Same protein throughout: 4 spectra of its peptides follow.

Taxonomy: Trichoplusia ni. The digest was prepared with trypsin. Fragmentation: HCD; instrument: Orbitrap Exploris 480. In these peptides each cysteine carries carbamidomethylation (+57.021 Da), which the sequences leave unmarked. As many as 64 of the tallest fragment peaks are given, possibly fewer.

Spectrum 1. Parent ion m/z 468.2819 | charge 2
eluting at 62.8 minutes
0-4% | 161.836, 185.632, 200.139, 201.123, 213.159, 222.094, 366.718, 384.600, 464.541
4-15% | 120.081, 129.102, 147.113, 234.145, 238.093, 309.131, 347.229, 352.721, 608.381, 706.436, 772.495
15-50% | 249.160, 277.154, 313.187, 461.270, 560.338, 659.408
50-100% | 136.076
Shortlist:
- YLVVNLSK, 99%
Identified fragments:
147.113 → y1
234.145 → y2
347.229 → y3
461.270 → y4
560.338 → y5
659.408 → y6
772.495 → y7
277.154 → b2
129.102 → y1-H2O
249.160 → a2
201.123 → int LS
213.159 → int LV
313.187 → int VVN
136.076 → immonium Y

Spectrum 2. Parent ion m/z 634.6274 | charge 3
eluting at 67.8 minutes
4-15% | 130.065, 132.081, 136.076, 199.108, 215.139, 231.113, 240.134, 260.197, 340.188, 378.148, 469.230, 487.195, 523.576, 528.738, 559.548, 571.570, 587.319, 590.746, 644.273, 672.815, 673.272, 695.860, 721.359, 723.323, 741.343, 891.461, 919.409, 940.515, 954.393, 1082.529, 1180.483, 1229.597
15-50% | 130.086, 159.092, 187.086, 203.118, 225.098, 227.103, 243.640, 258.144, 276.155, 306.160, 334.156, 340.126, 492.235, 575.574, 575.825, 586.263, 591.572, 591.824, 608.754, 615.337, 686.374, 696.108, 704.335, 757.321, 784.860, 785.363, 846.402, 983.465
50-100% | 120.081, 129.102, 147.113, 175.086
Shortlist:
- FWSHDFVHCAPEIEK, 99%
Identified fragments:
147.113 → y1
276.155 → y2
615.337 → y5
686.374 → y6
846.402 → y7
983.465 → y8
492.235 → y8²⁺
1082.529 → y9
1229.597 → y10
672.815 → y11²⁺
741.343 → y12²⁺
784.860 → y13²⁺
523.576 → y13³⁺
334.156 → b2
673.272 → b5
919.409 → b7
528.738 → b8²⁺
608.754 → b9²⁺
644.273 → b10²⁺
757.321 → b12²⁺
129.102 → y1-H2O
130.086 → y1-NH3
258.144 → y2-H2O
306.160 → a2
199.108 → int PE-CO
225.098 → int SH
227.103 → int PE
340.126 → int SHD
340.188 → int PEI
469.230 → int PEIE
487.195 → int SHDF
120.081 → immonium F
159.092 → immonium W
785.363 → y13²⁺+i

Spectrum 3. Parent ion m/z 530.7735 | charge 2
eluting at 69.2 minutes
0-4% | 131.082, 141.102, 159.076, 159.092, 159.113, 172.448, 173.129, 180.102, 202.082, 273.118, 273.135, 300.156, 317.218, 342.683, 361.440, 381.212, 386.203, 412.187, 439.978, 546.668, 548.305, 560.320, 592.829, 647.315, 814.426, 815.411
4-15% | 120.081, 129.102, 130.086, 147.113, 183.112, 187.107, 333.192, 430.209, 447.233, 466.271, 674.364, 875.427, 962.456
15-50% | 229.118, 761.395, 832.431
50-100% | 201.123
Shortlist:
- DLASNLNWK, 99%
Identified fragments:
147.113 → y1
333.192 → y2
447.233 → y3
560.320 → y4
674.364 → y5
761.395 → y6
832.431 → y7
229.118 → b2
300.156 → b3
129.102 → y1-H2O
130.086 → y1-NH3
430.209 → y3-NH3
814.426 → y7-H2O
815.411 → y7-NH3
201.123 → a2
131.082 → int AS-CO
159.076 → int AS
202.082 → int SN
273.118 → int ASN
386.203 → int LASN
159.092 → immonium W

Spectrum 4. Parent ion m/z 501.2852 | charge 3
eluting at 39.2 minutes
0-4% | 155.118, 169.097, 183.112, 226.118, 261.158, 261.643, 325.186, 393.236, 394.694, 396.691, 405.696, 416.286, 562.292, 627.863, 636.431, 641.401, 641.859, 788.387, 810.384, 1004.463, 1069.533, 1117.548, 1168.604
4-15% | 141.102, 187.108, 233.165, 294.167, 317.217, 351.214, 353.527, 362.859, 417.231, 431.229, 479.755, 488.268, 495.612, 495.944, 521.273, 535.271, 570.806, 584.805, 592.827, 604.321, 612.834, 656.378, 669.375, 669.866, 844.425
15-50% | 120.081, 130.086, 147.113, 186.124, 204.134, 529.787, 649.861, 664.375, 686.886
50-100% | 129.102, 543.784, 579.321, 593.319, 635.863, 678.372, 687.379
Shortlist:
- FLQRRCPQVLGK, 99%
Identified fragments:
147.113 → y1
204.134 → y2
317.217 → y3
416.286 → y4
641.401 → y6
261.158 → b2
351.214 → b5²⁺
431.229 → b6²⁺
479.755 → b7²⁺
543.784 → b8²⁺
593.319 → b9²⁺
649.861 → b10²⁺
678.372 → b11²⁺
129.102 → y1-H2O
130.086 → y1-NH3
186.124 → y2-H2O
187.108 → y2-NH3
612.834 → y10-NH3²⁺
844.425 → b6-NH3
1069.533 → b8-NH3
535.271 → b8-NH3²⁺
1168.604 → b9-NH3
584.805 → b9-NH3²⁺
233.165 → a2
495.612 → p-NH3³⁺
226.118 → int PQ
325.186 → int PQV
120.081 → immonium F
495.944 → p-NH3³⁺+i

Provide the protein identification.
CCR4-NOT transcription complex subunit 1 (LOC113504324, A0A7E5WNX7).